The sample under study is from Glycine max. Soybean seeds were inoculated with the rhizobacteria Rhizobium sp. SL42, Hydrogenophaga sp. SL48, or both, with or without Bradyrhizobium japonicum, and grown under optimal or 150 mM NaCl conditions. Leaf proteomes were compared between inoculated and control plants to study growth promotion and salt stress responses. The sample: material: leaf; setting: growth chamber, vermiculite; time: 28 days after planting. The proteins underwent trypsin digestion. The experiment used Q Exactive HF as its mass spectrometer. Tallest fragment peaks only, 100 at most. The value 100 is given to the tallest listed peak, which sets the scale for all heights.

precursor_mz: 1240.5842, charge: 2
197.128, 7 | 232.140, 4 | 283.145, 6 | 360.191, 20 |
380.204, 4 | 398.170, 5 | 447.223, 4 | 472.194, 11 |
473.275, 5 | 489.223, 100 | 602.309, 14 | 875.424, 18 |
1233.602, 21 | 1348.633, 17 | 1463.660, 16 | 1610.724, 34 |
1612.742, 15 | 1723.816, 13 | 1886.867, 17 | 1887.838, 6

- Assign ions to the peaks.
  197.128 int. PV | 232.140 y2 | 283.145 a2 | 360.191 int. PVY | 398.170 b3 | 447.223 int. SPVY | 472.194 y4-NH3 | 473.275 int. PVYL | 489.223 y4 | 602.309 y5 | 875.424 y7 | 1233.602 y11 | 1348.633 y12 | 1463.660 y13 | 1610.724 y14 | 1723.816 y15 | 1886.867 y16

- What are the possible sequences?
  YFSPVYLFDDGSTISWIPC[+57.0215]GR (prob. 0.99)

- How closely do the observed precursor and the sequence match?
  A theoretical m/z of 1240.5832 puts the error at +0.8 ppm.

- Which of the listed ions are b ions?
  b3.

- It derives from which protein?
  Phosphoribulokinase (LOC100777515, I1J4L6), residues 283 to 303; it is shared, with other genes numbering 2.

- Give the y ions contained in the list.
  y2, y4, y5, y7, y11, y12, y13, y14, y15 and y16.